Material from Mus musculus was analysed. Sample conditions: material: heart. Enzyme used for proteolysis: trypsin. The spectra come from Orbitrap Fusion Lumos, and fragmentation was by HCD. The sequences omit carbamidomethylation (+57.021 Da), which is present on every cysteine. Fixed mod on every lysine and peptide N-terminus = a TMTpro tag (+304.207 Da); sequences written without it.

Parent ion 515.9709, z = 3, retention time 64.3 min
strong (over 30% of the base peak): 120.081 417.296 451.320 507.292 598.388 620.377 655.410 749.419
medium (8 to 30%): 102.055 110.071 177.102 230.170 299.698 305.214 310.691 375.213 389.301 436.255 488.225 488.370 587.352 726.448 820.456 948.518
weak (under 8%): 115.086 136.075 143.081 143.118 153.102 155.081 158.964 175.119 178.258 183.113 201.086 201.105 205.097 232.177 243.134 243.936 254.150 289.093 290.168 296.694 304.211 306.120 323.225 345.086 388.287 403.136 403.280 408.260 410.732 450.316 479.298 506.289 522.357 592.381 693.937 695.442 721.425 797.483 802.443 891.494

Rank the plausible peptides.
{"MAIEAAGFK": 0.99}

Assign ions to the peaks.
102.055 (E immonium), 115.086 (internal AA-CO), 120.081 (F immonium), 143.081 (internal AA), 177.102 (internal GF-CO), 201.086 (internal EA), 205.097 (internal GF), 243.134 (internal IE), 299.698 (y2 2+), 305.214 (cleaved tag), 408.260 (a1), 436.255 (b1), 451.320 (y1), 479.298 (a2), 507.292 (b2), 592.381 (a3), 598.388 (y2), 620.377 (b3), 655.410 (y3), 721.425 (a4), 726.448 (y4), 749.419 (b4), 797.483 (y5), 802.443 (b5-H2O), 820.456 (b5), 891.494 (b6), 948.518 (b7)

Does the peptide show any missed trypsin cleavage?
No, none.

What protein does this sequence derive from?
Calpain-1 catalytic subunit (Capn1, O35350), residues 641 to 649.